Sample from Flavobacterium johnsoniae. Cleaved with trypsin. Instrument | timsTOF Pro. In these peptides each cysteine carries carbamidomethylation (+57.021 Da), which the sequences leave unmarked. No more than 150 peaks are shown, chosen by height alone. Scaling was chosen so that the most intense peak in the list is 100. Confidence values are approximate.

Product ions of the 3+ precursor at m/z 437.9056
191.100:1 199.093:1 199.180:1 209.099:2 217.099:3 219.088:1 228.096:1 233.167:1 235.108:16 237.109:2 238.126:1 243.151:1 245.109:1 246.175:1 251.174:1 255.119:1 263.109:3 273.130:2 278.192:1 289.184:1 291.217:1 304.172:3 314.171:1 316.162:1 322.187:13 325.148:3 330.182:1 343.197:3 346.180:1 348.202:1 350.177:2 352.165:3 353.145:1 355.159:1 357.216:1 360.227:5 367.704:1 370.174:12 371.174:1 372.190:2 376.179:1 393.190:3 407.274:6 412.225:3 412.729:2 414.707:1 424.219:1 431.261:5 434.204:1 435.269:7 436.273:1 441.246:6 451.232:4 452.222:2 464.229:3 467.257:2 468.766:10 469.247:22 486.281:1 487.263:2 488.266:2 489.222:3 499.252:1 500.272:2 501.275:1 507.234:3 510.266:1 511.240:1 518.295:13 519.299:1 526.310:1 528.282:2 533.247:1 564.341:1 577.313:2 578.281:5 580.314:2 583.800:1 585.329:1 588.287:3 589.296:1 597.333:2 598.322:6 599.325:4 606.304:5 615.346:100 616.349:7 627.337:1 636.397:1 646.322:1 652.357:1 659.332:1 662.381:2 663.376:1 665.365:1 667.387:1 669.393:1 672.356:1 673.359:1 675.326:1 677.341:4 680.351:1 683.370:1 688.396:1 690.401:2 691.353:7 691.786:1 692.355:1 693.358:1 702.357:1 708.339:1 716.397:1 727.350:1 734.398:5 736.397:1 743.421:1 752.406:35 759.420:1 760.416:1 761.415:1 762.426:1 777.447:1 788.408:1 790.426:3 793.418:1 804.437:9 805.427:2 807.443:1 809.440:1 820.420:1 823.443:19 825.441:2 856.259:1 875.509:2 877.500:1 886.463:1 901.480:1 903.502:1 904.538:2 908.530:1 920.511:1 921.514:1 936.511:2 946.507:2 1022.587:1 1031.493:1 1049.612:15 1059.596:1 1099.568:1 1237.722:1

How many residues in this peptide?
12 residues.

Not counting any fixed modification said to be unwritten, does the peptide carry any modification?
No modifications to list.

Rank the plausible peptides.
  DFIIAHPSANVK: 0.99

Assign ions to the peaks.
y6 = 615.346; y7 = 752.406; y8 = 823.443; a2 = 235.108; y10 = 1049.612; internal IAH = 322.187; y5 = 518.295; internal PSAN = 370.174; y9^2+ = 468.766; internal IIAH = 435.269; y6 isotope = 616.349; y6-NH3 = 598.322; y4 = 431.261; y3 = 360.227; y7-H2O = 734.398; y6-NH3 isotope = 599.325; y8^2+ = 412.225; internal AHPS = 393.190; y3-NH3 = 343.197; y8^2+ isotope = 412.729; y8-H2O = 805.427; y6-H2O = 597.333; internal SANV = 372.190; y5 isotope = 519.299; y7-H2O^2+ = 367.704; internal PSAN isotope = 371.174; internal IIAH isotope = 436.273

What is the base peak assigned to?
The ion at m/z 615.346 is y6, corresponding to the last 6 residues (PSANVK), charge 1+.

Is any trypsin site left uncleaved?
No missed sites.